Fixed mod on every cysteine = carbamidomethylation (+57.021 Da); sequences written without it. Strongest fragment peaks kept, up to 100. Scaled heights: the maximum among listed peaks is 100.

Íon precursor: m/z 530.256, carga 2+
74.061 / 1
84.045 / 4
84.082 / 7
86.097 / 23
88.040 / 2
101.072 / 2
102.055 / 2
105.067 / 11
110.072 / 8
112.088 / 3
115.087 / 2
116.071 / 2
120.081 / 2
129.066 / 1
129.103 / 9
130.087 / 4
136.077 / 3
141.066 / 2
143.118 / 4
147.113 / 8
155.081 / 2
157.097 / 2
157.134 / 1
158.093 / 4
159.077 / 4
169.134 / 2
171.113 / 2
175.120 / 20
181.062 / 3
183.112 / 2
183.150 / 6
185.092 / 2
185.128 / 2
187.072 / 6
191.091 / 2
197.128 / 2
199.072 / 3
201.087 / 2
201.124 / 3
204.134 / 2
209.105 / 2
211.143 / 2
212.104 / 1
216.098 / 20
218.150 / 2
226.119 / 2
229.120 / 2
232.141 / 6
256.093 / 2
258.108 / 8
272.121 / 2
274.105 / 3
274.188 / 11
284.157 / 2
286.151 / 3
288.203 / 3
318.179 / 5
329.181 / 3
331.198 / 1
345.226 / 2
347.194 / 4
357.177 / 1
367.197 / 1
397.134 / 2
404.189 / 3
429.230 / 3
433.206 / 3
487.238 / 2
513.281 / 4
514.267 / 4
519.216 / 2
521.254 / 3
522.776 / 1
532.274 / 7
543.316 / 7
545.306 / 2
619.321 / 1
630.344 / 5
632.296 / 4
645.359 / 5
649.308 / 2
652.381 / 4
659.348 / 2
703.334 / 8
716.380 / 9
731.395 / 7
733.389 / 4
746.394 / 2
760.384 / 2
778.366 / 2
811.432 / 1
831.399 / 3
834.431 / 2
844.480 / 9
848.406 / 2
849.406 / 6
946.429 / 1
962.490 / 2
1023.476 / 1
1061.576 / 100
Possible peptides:
#1 GEAVAIDGDGR: 99%
Mods: none
Formula: C42H70N14O18
Theoretical neutral mass: 1058.4993 Da
Explained intensity: 22%
Cleavages seen: 8 of 10
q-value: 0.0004
Protein: biotin--[biotin carboxyl-carrier protein] ligase (birA3, A0ABY3Z4K1)
Marked peaks:
  175.120 y1+
  232.141 y2+
  404.189 y4+
  519.216 y5+
  632.296 y6+
  703.334 y7+
  187.072 b2+
  258.108 b3+
  357.177 b4+
  158.093 y1-NH3+
  159.077 a2+
  329.181 a4+
  521.254 precursor-H2O++
  84.045 immonium E-H2O
  86.097 immonium L/I
  88.040 immonium D
  102.055 immonium E
  112.088 immonium R-NH3

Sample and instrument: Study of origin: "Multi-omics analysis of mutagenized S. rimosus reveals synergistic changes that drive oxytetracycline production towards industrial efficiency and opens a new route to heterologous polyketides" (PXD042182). Source species: Streptomyces rimosus subsp. rimosus. Experimental condition: material: cells. Proteolytic enzyme: trypsin. Recorded on Q Exactive HF. Where isotope peaks gave a fragment's charge, it was converted to its singly charged m/z.